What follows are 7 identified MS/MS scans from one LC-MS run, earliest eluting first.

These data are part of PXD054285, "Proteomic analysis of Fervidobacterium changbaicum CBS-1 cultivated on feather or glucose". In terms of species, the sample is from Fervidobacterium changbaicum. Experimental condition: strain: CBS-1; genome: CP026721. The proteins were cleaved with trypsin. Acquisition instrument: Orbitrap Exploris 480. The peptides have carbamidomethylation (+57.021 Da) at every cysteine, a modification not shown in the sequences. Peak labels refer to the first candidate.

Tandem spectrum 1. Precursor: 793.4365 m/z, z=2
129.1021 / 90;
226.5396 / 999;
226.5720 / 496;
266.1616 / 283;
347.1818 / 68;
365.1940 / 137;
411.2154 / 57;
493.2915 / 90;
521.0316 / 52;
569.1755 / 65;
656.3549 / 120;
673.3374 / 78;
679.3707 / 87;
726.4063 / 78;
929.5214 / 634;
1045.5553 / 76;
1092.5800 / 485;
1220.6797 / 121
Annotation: internal HK = 266.1616 | b3-H2O = 347.1818 | b3 = 365.1940 | b4 = 493.2915 | b5 = 656.3549 | y12++ = 679.3707 | y9 = 929.5214 | y10 = 1092.5800 | y11 = 1220.6797
Peptide matches:
1. VQHKYPAGYPGVIR isolated at M+1 (highly likely, 90%)
Bond coverage: 4 of 13
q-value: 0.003
Observed mass: 1584.858 Da (M+1 peak)
Order taken from the database: V1-Q2, P6-R14

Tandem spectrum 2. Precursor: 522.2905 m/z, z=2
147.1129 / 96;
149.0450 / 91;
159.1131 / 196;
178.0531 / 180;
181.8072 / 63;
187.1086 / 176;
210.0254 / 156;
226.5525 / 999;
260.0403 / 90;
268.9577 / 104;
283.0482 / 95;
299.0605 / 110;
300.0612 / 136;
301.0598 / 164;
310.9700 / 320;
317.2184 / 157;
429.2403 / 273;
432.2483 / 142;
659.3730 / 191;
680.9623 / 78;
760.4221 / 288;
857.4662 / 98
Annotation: y1 = 147.1129 | a2 = 159.1131 | b2 = 187.1086 | y3 = 317.2184 | y8++ = 429.2403 | y4 = 432.2483 | y6 = 659.3730 | y7 = 760.4221 | y8 = 857.4662
Peptide matches:
1. VSPTNLN[+0.9840]GIK (almost certain, 98%)
Bond coverage: 6 of 9
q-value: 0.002
Observed mass: 1042.566 Da
Order taken from the database: V1-S2, N5-L6, G8-I9

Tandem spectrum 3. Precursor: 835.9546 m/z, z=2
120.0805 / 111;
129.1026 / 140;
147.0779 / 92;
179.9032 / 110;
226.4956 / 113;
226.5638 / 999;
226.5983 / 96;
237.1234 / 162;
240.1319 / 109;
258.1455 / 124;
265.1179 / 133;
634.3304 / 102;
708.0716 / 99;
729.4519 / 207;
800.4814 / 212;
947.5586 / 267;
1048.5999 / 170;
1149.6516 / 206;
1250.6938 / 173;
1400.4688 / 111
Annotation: Imm-F = 120.0805 | a2 = 129.1026 | internal TY-CO = 237.1234 | b3-H2O = 240.1319 | b3 = 258.1455 | internal TY = 265.1179 | y7 = 729.4519 | y8 = 800.4814 | y9 = 947.5586 | y10 = 1048.5999 | y11 = 1149.6516 | y12 = 1250.6938
Peptide matches:
1. GVTYTTTFAPVTLTAK (highly likely, 90%)
Bond coverage: 7 of 15
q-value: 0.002
Observed mass: 1669.895 Da
Termini: one end was not made by the enzyme
Order taken from the database: G1-T3, P10-K16

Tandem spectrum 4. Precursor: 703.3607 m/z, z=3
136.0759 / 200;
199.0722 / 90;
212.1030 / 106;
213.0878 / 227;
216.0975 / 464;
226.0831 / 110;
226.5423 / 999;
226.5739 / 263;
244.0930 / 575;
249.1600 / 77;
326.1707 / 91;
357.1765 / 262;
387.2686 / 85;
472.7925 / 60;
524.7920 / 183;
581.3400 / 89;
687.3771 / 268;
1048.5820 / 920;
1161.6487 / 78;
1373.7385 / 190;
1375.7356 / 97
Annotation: Imm-Y = 136.0759 | internal NP = 212.1030 | internal PD = 213.0878 | a2 = 216.0975 | b2-H2O = 226.0831 | b2 = 244.0930 | internal PDI = 326.1707 | b3 = 357.1765 | y3 = 387.2686 | y9++ = 524.7920 | y10++ = 581.3400 | y12++ = 687.3771 | y9 = 1048.5820 | y10 = 1161.6487 | y12 = 1373.7385
Peptide matches:
1. NEIYTNPDIPSSFKDVIR (highly likely, 90%)
Bond coverage: 6 of 17
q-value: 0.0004
Observed mass: 2107.060 Da
Termini: one end was not made by the enzyme
Order taken from the database: N1-E2, Y4-N6, P7-D8, P10-D15, V16-R18

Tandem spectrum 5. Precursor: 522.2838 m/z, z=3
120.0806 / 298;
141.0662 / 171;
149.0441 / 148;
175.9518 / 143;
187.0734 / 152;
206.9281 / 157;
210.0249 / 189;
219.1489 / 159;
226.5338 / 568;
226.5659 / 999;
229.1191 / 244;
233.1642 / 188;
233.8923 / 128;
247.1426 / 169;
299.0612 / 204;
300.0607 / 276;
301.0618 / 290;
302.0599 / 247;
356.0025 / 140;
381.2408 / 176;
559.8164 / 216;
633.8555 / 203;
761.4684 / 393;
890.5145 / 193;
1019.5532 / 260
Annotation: Imm-F = 120.0806 | b2 = 187.0734 | y6++ = 381.2408 | y9++ = 559.8164 | y6 = 761.4684 | y7 = 890.5145 | y8 = 1019.5532
Peptide matches:
1. ADIFVEEPFKITR (highly likely, 90%)
Bond coverage: 5 of 12
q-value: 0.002
Observed mass: 1563.830 Da
Termini: one end was not made by the enzyme
Order taken from the database: A1-D2, I3-F4, P8-R13

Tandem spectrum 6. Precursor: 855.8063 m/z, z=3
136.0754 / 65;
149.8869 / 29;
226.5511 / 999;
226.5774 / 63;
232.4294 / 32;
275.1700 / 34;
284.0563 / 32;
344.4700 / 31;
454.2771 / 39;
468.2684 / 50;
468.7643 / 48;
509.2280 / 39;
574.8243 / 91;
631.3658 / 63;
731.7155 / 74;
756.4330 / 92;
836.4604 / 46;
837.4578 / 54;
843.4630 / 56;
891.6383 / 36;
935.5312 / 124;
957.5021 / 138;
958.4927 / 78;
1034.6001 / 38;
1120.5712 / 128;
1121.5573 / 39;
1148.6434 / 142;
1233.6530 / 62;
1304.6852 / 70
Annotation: Imm-Y = 136.0754 | y3 = 275.1700 | b9++ = 468.2684 | b11++ = 574.8243 | b12++ = 631.3658 | y8 = 756.4330 | b8 = 836.4604 | y9 = 843.4630 | b9 = 935.5312 | y10 = 957.5021 | b10 = 1034.6001 | y11 = 1120.5712 | b11 = 1148.6434 | y12 = 1233.6530 | y13 = 1304.6852
Peptide matches:
1. IVQHSGTLVVNIALYNSGPVVEGAK (highly likely, 90%)
Bond coverage: 11 of 24
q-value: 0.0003
Observed mass: 2564.397 Da
Termini: one end was not made by the enzyme
Order taken from the database: I1-L8, G18-E22, G23-K25

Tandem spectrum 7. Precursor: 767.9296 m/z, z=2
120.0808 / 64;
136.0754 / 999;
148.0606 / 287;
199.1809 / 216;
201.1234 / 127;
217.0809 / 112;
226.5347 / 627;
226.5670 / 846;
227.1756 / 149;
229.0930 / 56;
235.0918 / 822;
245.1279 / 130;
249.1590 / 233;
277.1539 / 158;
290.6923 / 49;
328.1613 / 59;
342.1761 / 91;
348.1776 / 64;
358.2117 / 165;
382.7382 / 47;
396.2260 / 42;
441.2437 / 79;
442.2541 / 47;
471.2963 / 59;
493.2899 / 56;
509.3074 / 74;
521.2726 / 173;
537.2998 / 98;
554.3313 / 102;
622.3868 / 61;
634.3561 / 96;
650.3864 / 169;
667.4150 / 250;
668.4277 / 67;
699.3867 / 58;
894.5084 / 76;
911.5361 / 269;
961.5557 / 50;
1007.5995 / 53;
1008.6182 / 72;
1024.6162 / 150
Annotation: Imm-F = 120.0808 | Imm-Y = 136.0754 | y1 = 148.0606 | a2 = 199.1809 | internal IS = 201.1234 | y2-H2O = 217.0809 | b2 = 227.1756 | internal NN = 229.0930 | y2 = 235.0918 | internal PF = 245.1279 | internal IY-CO = 249.1590 | internal IY = 277.1539 | internal VNN = 328.1613 | internal NNL = 342.1761 | y3 = 348.1776 | internal LPF = 358.2117 | internal IVNN = 441.2437 | internal LPFI = 471.2963 | internal PFIY = 521.2726 | b5-NH3 = 537.2998 | b5 = 554.3313 | internal PFIYI = 634.3561 | b6-NH3 = 650.3864 | b6 = 667.4150 | b8-NH3 = 894.5084 | b8 = 911.5361 | b9-NH3 = 1007.5995 | b9 = 1024.6162
Peptide matches:
1. LIVNNLPFIYISE (almost certain, 99%)
Bond coverage: 8 of 12
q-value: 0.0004
Observed mass: 1533.845 Da
Termini: one end was not made by the enzyme
Order taken from the database: V3-N5, P7-F8